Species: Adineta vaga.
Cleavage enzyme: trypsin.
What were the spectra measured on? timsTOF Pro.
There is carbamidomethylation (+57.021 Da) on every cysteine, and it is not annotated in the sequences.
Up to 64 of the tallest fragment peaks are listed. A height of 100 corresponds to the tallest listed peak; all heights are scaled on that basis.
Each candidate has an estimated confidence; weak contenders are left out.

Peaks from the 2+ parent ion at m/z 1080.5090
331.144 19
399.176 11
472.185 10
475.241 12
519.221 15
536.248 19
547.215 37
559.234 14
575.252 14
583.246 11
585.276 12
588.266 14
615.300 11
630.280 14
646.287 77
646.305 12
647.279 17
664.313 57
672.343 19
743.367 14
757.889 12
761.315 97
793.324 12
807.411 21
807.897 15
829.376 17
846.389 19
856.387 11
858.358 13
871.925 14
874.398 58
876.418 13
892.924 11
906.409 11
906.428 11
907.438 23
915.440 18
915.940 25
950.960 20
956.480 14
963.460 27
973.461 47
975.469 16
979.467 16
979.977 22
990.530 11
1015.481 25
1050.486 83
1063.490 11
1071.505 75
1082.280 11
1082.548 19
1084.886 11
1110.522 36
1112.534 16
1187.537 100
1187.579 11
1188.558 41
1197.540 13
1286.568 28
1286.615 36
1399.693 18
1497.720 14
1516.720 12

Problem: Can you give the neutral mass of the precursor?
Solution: 2159.003 Da, found by subtracting 1.00728 from the m/z and multiplying the difference by 2.

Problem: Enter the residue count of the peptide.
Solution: 20 amino acid residues.

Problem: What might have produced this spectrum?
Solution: MAGASEVDIVHSGLEQTMER (prob. 0.99)

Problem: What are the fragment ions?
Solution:
536.248 → y4
664.313 → y5 +Q
906.428 → y7 +LE
963.460 → y8 +G
1050.486 → y9 +S
1187.537 → y10 +H
1286.615 → y11 +V
1399.693 → y12 +I
807.411 → y14++ +VD
871.925 → y15++ +E
915.440 → y16++ +S
950.960 → y17++ +A
979.467 → y18++ +G
331.144 → b4
547.215 → b6 +SE
646.287 → b7 +V
761.315 → b8 +D
874.398 → b9 +I
973.461 → b10 +V
1110.522 → b11 +H
1197.540 → b12 +S
519.221 → y4-NH3
646.305 → y5-H2O
647.279 → y5-NH3
585.276 → y10-H2O++
1497.720 → y13-NH3
856.387 → b9-H2O
1071.505 → precursor-H2O++
915.940 → y16++ iso1
979.977 → y18++ iso1

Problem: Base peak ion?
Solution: Peak at m/z 1187.537, assigned y10: the last 10 residues (HSGLEQTMER), charge 1+.

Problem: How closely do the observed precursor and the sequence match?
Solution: The m/z should be 1080.5066 in theory, so the error is +2.2 ppm.